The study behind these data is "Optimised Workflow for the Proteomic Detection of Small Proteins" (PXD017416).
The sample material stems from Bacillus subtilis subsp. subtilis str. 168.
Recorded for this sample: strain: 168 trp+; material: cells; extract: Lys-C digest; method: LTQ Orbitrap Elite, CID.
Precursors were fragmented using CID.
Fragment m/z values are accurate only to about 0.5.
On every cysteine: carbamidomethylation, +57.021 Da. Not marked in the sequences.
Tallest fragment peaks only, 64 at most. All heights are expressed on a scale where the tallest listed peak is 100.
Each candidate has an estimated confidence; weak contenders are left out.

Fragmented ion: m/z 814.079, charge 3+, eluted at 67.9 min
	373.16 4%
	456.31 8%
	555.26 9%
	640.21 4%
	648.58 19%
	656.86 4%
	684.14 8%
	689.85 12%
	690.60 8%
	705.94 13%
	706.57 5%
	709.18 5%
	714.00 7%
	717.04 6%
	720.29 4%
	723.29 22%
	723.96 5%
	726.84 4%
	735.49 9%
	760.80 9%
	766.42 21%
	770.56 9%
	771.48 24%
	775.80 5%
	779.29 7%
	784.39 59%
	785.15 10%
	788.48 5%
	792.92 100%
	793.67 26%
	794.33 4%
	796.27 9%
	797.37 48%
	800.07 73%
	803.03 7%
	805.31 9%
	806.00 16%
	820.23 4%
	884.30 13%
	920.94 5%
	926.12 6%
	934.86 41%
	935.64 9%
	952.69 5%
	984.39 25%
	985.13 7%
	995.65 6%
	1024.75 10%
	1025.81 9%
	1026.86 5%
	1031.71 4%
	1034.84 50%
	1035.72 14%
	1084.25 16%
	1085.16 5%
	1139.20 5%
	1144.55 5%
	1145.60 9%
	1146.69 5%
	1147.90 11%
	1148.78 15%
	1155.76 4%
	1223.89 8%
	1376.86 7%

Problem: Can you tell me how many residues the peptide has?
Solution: The peptide is 21 residues long.

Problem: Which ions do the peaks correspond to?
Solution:
648.58  y_11++
705.94  y_12++ +D
770.56  y_13++ +E
820.23  y_14++ +V
884.30  y_15++ +K
934.86  y_16++ +T
984.39  y_17++ +V
1034.84  y_18++ +T
1084.25  y_19++ +V
723.29  y_19+++
1148.78  y_20++ +E
766.42  y_20+++
373.16  b_3 +(carb)-TEV
1145.60  b_10
709.18  b_12++ +RD
1147.90  b_20++
456.31  b_4-H2O
555.26  b_5-H2O
784.39  b_7-H2O
800.07  b_14-H2O++
1024.75  b_18-H2O++ or y_9
1146.69  b_10 isotope

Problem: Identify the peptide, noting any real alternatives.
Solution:
1. (carb)-TEVTVTKVEDRDTVGTQYVEK - 85%